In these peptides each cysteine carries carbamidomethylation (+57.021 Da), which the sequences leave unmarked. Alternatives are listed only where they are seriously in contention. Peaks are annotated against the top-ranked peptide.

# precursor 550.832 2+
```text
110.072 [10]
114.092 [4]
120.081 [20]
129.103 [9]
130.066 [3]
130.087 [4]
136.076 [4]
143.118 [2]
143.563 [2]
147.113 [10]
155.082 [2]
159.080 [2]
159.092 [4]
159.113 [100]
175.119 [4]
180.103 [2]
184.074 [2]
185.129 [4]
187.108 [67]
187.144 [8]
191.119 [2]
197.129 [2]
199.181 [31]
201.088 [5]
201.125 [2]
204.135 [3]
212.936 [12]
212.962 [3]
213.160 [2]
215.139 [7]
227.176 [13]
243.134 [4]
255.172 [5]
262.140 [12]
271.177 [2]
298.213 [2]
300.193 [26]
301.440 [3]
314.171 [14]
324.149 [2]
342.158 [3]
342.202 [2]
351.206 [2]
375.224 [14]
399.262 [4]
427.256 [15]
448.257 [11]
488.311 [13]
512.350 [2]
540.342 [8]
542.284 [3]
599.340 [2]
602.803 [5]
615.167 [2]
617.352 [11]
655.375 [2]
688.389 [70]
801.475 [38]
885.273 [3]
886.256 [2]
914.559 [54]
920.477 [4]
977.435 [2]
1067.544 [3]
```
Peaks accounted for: 129.103: y1-H2O, 130.087: y1-NH3, 147.113: y1, 159.113: a2, 185.129: internal-IA, 187.108: b2, 199.181: internal-LI-CO, 201.088: internal-AE, 213.160: internal-VL, 215.139: internal-EI-CO, 227.176: internal-LI, 243.134: internal-EI, 262.140: y2, 298.213: internal-LIA, 300.193: b3, 314.171: internal-IAE, 342.202: internal-ILD, 375.224: y3, 427.256: internal-LIAE, 488.311: y4, 599.340: y5-H2O, 617.352: y5, 688.389: y6, 801.475: y7, 914.559: y8
Possible sequences: {"SVLIAEILDK": "99%"}
PTMs: none | Molecular formula: C50H89N11O16 | Bonds covered: 8 of 9 | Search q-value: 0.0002 | Order not shown by the fragments: S1-V2

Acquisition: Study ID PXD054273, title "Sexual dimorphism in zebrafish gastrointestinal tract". Sample from Danio rerio. Recorded for this sample: material: gastrointestinal tract. The protease here was trypsin. The mass spectrometer used was Q Exactive HF, with HCD as the fragmentation method.